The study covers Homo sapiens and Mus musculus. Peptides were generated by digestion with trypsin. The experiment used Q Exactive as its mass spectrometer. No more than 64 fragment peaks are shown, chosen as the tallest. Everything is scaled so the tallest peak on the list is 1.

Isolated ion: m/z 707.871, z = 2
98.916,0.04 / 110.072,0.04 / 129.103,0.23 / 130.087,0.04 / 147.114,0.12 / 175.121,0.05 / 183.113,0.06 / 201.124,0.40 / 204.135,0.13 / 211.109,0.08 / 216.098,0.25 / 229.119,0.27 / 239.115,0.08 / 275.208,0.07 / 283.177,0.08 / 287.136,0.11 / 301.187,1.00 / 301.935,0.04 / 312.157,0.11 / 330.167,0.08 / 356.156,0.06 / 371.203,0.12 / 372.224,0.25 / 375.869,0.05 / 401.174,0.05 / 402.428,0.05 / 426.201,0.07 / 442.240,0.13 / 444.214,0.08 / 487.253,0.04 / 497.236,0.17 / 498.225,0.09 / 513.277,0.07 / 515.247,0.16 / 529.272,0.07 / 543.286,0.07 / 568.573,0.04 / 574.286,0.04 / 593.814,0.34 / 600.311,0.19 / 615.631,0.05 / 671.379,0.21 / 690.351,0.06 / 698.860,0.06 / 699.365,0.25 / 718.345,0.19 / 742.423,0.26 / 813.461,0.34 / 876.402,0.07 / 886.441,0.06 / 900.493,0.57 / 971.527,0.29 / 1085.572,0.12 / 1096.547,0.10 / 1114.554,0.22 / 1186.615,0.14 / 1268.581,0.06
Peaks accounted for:
y1	147.114
y2	204.135
y3	301.187
y4	372.224
y7	671.379
y8	742.423
y9	813.461
y10	900.493
y11	971.527
y12	1085.572
y12^2	543.286
y13	1186.615
y13^2	593.814
b2	229.119
b3	330.167
b4	444.214
b5	515.247
b12	1114.554
y1-H2O	129.103
y1-NH3	130.087
y3-H2O	283.177
y10-NH3^2	442.240
b2-H2O	211.109
b3-H2O	312.157
b4-H2O	426.201
b5-H2O	497.236
b5-NH3	498.225
b12-H2O	1096.547
a2	201.124
a5	487.253
prec-H2O^2	698.860
internal-TN	216.098
internal-TNA	287.136
internal-AGNK	371.203
Interpretation: EVTNASAAGNKAPGK
Confidence in the match: secure
Chemical formula: C58H99N19O22
Theoretical neutral mass: 1413.7212 Da
Protein match: DNA polymerase delta subunit 3 (POLD3, Q15054)
Protein's organism: Homo sapiens
Measured neutral mass: 1413.727 Da